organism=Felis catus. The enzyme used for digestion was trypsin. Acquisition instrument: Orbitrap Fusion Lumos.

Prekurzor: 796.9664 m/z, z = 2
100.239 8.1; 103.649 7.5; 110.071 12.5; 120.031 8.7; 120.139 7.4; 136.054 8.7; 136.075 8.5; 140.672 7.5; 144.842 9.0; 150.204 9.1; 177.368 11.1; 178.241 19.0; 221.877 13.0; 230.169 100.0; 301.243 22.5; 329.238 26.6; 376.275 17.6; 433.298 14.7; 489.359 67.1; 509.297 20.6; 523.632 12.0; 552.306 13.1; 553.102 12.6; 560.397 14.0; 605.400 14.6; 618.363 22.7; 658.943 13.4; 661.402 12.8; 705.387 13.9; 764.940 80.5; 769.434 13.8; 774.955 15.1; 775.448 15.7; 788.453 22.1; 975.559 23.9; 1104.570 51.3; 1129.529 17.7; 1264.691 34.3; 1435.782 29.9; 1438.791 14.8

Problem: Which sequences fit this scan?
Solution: {"[+229.1629]-VSTTSINGDLK[+229.1629]": 0.99}

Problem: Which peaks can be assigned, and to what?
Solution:
- 376.275: y1
- 489.359: y2
- 661.402: y4
- 775.448: y5
- 975.559: y7
- 1264.691: y10
- 329.238: b1
- 618.363: b4
- 1104.570: b9
- 301.243: a1
- 788.453: precursor-NH3++
- 230.169: whole tag

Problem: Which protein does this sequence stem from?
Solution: Transporter (SLC6A19, A0ABI7VQ51), residues 623 to 633.

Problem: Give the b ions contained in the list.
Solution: b1, b4 and b9.

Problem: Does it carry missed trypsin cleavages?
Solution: There are none.